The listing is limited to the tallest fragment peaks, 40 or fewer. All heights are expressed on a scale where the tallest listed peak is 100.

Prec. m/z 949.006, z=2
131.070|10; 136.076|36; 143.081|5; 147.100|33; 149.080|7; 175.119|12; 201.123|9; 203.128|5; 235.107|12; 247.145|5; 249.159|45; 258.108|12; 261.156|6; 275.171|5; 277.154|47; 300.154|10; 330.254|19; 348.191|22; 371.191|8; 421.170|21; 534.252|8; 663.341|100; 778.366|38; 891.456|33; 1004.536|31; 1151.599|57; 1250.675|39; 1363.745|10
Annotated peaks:
* 136.076 = Imm-Y
* 143.081 = internal AA
* 175.119 = y1
* 201.123 = internal SI
* 235.107 = internal YA
* 247.145 = internal VF
* 249.159 = a2
* 258.108 = internal AAD
* 277.154 = b2
* 300.154 = internal ADI
* 348.191 = b3
* 371.191 = internal AADI
* 421.170 = internal YAAD
* 534.252 = b5
* 663.341 = y7
* 778.366 = y8
* 891.456 = y9
* 1004.536 = y10
* 1151.599 = y11
* 1250.675 = y12
* 1363.745 = y13
Best hit: LYAADIVFLLDGSSSIGR 99%
Mods: none
Elemental formula: C86H137N21O27
Intensity explained: 87%
Backbone bonds with an ion: 10 of 17
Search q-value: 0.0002
Protein's organism: Homo sapiens
Measured neutral mass: 1895.997 Da

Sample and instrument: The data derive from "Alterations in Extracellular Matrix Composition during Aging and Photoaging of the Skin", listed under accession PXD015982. The specimen is from Homo sapiens. The protein sample was treated with trypsin for digestion. The mass spectrometer used for acquisition was LTQ Orbitrap Velos.